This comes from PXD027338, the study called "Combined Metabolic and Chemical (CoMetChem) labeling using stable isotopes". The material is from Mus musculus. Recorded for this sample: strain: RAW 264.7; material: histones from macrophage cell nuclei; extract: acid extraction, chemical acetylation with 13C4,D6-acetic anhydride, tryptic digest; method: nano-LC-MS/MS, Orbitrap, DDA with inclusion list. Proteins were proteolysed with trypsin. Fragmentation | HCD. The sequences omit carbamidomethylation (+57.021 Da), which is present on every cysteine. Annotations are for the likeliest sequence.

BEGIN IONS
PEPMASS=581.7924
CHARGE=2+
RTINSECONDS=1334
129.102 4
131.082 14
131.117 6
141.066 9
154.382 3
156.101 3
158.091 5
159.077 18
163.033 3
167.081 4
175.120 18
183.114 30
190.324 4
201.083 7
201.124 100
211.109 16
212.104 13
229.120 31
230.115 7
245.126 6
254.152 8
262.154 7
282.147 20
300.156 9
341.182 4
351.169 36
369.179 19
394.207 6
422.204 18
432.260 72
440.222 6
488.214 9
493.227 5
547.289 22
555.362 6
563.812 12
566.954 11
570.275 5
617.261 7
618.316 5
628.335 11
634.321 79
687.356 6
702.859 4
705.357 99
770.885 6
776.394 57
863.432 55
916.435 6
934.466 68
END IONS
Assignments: 201.124 = a2, 705.357 = y7, 634.321 = y6, 432.260 = y4, 934.466 = y10, 776.394 = y8, 863.432 = y9, 229.120 = b2, 547.289 = y5, 282.147 = b3-H2O, 369.179 = b4-H2O, 175.120 = y1, 159.077 = AS internal, 211.109 = b2-H2O, 131.082 = AS-CO internal, 212.104 = ASA-H2O internal, 141.066 = AS-H2O internal, 300.156 = b3, 262.154 = y2, 230.115 = ASA internal, 687.356 = y7-H2O, 245.126 = y2-NH3, 440.222 = b5-H2O, 158.091 = y1-NH3
Putative peptide: EVASAASDGLSR
Confidence: 99%
Chemical formula: C46H79N15O20 | Calculated monoisotopic mass: 1161.5626 Da | Error: +6.6 ppm | Intensity explained: 77% | From protein: Pleckstrin homology domain-containing family O member 2 (Plekho2, Q8K124) | Observed mass: 1161.570 Da